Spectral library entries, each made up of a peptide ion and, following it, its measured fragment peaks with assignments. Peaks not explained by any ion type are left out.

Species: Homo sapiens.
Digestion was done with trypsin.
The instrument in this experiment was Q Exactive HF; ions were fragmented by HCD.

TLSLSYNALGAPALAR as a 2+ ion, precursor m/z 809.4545
136.076	100	immonium Y
175.119	8	y1
187.144	9	a2
215.139	11	b2
284.163	7	b3-H2O
302.171	6	b3
527.333	11	y5
655.389	27	y7
768.475	15	y8
839.513	11	y9
953.553	15	y10
1116.617	12	y11
1203.649	17	y12
1403.760	6	y14
P(correct): 99%

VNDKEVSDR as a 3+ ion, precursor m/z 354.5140
84.045	24	immonium E-H2O
84.081	100	immonium K-NH3
87.056	9	immonium N
88.040	9	immonium D
102.056	23	immonium E
112.087	17	immonium R-NH3
158.093	14	y1-NH3
175.119	75	y1
348.502	11	precursor-H2O 3+
367.197	12	y6 2+
377.177	34	y3
424.707	11	y7 2+
473.222	11	y8-NH3 2+
476.245	30	y4
481.731	19	y8 2+
605.289	42	y5
733.380	10	y6
P(correct): 99%

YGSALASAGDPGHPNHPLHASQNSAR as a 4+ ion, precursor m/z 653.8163
198.088	14	SQ-H2O internal
216.099	9	SQ internal
221.092	25	b2
290.114	18	b3-H2O
292.140	12	PGH internal
308.125	19	b3
329.184	9	GSAL internal
361.151	14	b4-H2O
379.161	9	b4
435.712	19	y8 2+
540.781	18	y10 2+
573.952	60	y16 3+
662.322	21	y6
683.991	18	y20 3+
684.328	27	y20 3+ isotope
706.349	9	y13-NH3 2+
707.671	20	y21 3+
714.859	62	y13 2+
733.359	31	y7
852.407	11	y8-H2O
860.425	100	y16 2+
870.419	27	y8
946.452	19	y18 2+
1025.487	17	y20 2+
1080.558	34	y10
1428.716	14	y13
P(correct): 99%

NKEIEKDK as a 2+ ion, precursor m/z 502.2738
84.081	38	immonium K-NH3
87.056	5	a1
88.040	5	immonium D
101.108	3	immonium K
129.102	100	y1-H2O
130.087	12	y1-NH3
147.113	26	y1
225.136	6	b2-H2O
226.119	35	b2-NH3
240.134	10	KE-H2O internal
243.146	16	b2
244.127	5	y2-H2O
258.145	5	KE internal
262.140	18	y2
354.177	8	b3-H2O
355.160	8	b3-NH3
372.186	17	b3
390.235	15	y3
436.248	5	y7-H2O 2+
436.743	6	y7-NH3 2+
445.254	21	y7 2+
493.271	19	precursor-H2O 2+
493.763	57	precursor-NH3 2+
519.279	14	y4
597.288	6	b5-NH3
632.361	35	y5
725.379	4	b6-NH3
743.393	18	y6-H2O
761.405	64	y6
839.428	4	b7-H2O
840.414	4	b7-NH3
857.445	5	b7
P(correct): 99%

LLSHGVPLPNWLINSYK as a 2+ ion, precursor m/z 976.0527
136.076	17	immonium Y
147.113	8	y1
159.092	10	immonium W
173.128	6	LS-CO internal
195.087	8	HG internal
197.128	7	VP internal
199.180	6	a2
201.123	7	LS internal
212.102	6	PN internal
225.098	8	SH internal
282.119	11	SHG internal
294.155	7	HGV internal
310.177	7	y2
381.190	13	SHGV internal
397.207	7	y3
398.183	6	PNW internal
451.272	8	b4
508.290	34	b5
511.257	21	y4
579.362	26	a6
589.345	10	b6-H2O
607.357	60	b6
624.340	19	y5
721.405	9	PLPNWL internal
737.424	9	y6
817.494	13	b8
819.442	7	y14 2+
923.482	9	y7
1028.577	6	b10
1117.568	7	y9-NH3
1134.595	40	y9
1214.646	6	b11
1247.675	6	y10
1327.728	15	b12
1344.734	100	y11
1443.802	7	y12
1500.828	16	y13
P(correct): 99%

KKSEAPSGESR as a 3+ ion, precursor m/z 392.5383
84.045	5	immonium E-H2O
84.081	100	immonium K-NH3
101.108	6	a1
102.055	3	immonium E
112.087	2	immonium R-NH3
129.102	62	b2 2+
175.119	19	y1
262.151	6	y2
316.654	9	y6 2+
386.536	2	precursor-H2O 3+
448.216	9	y4
535.248	18	y5
544.311	5	b5
632.299	7	y6
P(correct): 99%